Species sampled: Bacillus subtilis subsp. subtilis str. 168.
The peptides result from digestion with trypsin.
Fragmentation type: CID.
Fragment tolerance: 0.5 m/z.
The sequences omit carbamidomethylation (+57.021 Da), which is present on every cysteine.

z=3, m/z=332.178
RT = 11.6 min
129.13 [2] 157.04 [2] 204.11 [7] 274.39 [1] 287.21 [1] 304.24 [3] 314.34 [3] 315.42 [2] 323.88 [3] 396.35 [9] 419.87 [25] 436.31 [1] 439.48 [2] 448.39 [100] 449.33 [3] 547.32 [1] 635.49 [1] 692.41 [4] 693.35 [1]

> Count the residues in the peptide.
9 residues.

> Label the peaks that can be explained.
y2 +GK 204.11; y7^2+ 419.87; b2 +VG 157.04; b7^2+ 396.35

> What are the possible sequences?
VGYKVEDGK (very strong, 98%)

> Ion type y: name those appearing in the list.
y2 and y7.

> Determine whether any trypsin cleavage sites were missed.
Missed after K4; count 1.

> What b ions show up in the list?
b2 and b7.

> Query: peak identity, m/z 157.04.
At m/z 157.04 the ion is b2, which denotes the first 2 residues (VG), charge 1+.